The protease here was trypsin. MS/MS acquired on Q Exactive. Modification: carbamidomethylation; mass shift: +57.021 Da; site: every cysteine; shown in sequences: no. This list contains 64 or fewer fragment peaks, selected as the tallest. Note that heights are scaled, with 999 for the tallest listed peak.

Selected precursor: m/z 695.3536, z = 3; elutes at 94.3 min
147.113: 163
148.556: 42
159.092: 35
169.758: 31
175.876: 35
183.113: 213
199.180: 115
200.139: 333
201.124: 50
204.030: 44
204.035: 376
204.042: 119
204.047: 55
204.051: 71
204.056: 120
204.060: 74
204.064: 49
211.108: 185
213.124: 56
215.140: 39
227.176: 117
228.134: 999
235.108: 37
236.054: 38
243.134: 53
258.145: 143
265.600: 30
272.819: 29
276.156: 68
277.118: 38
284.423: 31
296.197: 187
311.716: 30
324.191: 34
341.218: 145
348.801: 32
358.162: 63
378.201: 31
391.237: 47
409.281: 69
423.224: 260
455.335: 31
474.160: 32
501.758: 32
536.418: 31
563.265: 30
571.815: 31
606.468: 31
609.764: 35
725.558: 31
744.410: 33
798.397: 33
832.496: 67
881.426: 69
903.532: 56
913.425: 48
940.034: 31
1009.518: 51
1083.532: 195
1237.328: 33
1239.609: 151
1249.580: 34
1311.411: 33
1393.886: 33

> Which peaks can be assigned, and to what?
147.113 y1, 276.156 y2, 423.224 y3, 881.426 y7, 1009.518 y8, 1239.609 y10, 228.134 b2, 341.218 b3, 258.145 y2-H2O, 211.108 b2-NH3, 324.191 b3-NH3, 200.139 a2, 183.113 internal-TV-H2O, 199.180 internal-IL-CO, 201.124 internal-TV, 215.140 internal-LE-CO, 227.176 internal-IL, 243.134 internal-LE, 277.118 internal-FE, 358.162 internal-LED

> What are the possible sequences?
INILEDFTEKEETVFEK (confidence 0.99)

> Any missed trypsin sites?
1 altogether: after K10.

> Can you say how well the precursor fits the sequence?
The expected m/z is 695.3526, making the error +1.4 ppm.

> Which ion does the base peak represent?
m/z 228.134: b2, the first 2 residues (IN), charge 1+.